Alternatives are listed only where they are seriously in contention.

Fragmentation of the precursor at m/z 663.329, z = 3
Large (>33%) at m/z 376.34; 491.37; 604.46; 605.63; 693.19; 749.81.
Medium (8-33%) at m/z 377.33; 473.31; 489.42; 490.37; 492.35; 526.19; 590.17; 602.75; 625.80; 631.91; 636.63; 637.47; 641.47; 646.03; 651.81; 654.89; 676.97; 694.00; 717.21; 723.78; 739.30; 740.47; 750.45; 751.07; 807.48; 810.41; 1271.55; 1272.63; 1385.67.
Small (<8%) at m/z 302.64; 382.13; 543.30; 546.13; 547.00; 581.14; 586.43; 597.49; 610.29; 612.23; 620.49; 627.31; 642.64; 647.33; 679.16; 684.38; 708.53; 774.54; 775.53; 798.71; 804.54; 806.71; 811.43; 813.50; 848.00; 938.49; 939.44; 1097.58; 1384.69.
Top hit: YMSPMEAQEFGILDK[+229.1629] (prob. 99%)
Calculated mass: 1986.9634 Da
Matched intensity: 53%
Bonds covered: 10 of 14
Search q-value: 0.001
From protein: ATP-dependent Clp protease proteolytic subunit, mitochondrial (CLPP, Q16740)
Measured neutral mass: 1986.965 Da
Peak labels: 491.37: y2 | 749.81: b13^2 | 693.19: b12^2 | 604.46: y3 | 376.34: y1 | 492.35: y2 iso1 | 625.80: y9^2 | 590.17: y8^2 | 636.63: b11^2 | 739.30: b6 | 1271.55: b11 | 810.41: b7 | 526.19: y7^2 | 377.33: y1 iso1 | 473.31: y2-H2O | 774.54: y5 | 382.13: b3 | 1384.69: b12 | 627.31: b11-H2O^2 | 938.49: b8 | 586.43: y3-H2O | 610.29: b5

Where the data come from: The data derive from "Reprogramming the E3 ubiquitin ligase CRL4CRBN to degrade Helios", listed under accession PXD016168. The sample originates from Homo sapiens. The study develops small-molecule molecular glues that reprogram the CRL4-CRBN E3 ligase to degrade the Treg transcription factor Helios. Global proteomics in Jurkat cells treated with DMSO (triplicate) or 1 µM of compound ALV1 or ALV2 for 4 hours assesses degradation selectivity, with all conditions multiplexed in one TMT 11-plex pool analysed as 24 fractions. Sample conditions: run type: fraction series; strain: Jurkat; material: cells; health: T-cell acute lymphoblastic leukemia cell line; time: 4 hours; tmt channels: vehicle (DMSO) x3, ALV1 1 µM, ALV2 1 µM; fraction: 11. Proteins were cut into peptides with trypsin. MS2 spectra: CID, acquired on Orbitrap Fusion Lumos. Fragments were measured at unit resolution, so match them within 0.5 m/z.